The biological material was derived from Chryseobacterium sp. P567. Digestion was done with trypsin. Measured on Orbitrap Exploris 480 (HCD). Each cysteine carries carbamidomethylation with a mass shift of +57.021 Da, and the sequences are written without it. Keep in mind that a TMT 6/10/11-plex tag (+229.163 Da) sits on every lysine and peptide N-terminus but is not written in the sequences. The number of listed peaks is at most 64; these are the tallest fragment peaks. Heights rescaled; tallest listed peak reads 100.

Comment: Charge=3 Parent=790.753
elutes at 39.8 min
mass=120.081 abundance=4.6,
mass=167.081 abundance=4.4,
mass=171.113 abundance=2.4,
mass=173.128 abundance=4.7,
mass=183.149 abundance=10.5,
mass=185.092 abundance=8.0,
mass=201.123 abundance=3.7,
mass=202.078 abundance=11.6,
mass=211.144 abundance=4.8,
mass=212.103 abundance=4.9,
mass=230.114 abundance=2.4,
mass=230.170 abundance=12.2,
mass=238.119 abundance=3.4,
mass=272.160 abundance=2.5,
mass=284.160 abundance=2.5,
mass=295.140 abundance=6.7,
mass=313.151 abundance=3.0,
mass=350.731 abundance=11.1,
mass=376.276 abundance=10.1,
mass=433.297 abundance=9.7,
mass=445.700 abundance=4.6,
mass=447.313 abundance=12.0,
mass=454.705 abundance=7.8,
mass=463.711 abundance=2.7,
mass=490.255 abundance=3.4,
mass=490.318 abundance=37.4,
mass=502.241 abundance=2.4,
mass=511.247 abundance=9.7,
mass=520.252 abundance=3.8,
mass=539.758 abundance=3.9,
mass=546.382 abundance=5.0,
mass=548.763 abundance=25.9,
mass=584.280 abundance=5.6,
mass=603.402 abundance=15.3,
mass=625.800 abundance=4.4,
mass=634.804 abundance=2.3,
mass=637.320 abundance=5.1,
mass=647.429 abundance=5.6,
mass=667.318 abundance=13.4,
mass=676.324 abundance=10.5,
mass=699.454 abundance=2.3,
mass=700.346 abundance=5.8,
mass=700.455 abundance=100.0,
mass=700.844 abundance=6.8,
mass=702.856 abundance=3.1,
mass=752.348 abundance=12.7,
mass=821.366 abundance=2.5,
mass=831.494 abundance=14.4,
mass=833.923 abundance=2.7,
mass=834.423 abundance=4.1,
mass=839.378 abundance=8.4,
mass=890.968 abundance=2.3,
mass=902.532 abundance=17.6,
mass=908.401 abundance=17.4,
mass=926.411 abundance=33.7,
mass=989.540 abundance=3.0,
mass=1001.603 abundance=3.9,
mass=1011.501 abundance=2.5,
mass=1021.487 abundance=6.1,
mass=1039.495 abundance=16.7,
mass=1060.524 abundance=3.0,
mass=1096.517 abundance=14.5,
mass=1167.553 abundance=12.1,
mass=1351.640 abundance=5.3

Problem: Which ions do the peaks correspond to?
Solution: y1 +K 376.276; y2 +G 433.297; y3 +G 490.318; y4 +L 603.402; y5 +P 700.455; y5^2+ 350.731; y6 +M 831.494; y7 +A 902.532; y8 +V 1001.603; b2 +EM 490.255; b3 +F 637.320; b4 +D 752.348; b5 +S 839.378; b6 +S 926.411; b7 +I 1039.495; b8 +G 1096.517; b9 +A 1167.553; b5-H2O 821.366; b6-H2O 908.401; b7-H2O 1021.487; b11-H2O 1351.640; a7 1011.501; int IG 171.113; int SI-CO 173.128; int PL-CO 183.149; int SI 201.123; int PL 211.144; int GAT-H2O 212.103; int GAT 230.114; int TVA 272.160; Imm-F 120.081; intact tag 230.170

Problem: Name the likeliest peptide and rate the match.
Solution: EMFDSSIGATTVAMPLGGK
Est. probability: 99%

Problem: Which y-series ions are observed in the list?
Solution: y1, y2, y3, y4, y5, y6, y7 and y8.

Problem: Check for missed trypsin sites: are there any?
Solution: None.